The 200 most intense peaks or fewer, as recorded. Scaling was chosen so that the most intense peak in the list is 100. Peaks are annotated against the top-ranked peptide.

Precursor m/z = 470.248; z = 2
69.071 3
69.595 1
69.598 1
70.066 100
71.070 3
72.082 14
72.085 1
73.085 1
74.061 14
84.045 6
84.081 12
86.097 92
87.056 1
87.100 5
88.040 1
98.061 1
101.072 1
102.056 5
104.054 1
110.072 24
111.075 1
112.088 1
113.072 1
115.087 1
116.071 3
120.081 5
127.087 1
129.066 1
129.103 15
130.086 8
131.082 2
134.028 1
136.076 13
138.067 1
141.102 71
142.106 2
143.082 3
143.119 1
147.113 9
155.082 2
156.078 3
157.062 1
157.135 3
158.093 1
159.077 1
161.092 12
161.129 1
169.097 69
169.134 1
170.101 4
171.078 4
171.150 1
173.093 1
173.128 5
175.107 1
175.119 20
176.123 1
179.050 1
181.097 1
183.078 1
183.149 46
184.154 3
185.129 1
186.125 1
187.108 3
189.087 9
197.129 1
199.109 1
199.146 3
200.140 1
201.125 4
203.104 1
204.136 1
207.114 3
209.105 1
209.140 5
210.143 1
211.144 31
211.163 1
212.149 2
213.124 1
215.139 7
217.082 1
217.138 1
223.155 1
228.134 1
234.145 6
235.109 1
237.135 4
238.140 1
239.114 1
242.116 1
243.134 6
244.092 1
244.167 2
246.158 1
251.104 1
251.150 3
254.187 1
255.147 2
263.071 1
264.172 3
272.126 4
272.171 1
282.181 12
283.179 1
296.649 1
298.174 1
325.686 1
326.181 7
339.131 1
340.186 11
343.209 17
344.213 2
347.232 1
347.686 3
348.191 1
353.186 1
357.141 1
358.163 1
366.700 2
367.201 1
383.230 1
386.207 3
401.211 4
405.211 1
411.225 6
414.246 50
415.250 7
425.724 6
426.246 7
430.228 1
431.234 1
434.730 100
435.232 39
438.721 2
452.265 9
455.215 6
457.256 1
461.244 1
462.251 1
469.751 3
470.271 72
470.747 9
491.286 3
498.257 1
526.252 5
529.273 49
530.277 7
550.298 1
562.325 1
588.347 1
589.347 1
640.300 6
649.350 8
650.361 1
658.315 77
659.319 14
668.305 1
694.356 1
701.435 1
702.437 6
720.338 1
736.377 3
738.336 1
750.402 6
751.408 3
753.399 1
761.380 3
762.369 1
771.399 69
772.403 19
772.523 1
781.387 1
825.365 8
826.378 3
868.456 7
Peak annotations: no ion series assigned
Proposed sequence: no peptide assigned
Neutral mass: 938.481 Da

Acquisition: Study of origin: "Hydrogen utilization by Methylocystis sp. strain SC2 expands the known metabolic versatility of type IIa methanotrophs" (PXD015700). Source species: Methylocystis hydrogenophila. Recorded for this sample: strain: SC2; material: cells. Enzyme: trypsin. Which instrument? Q Exactive.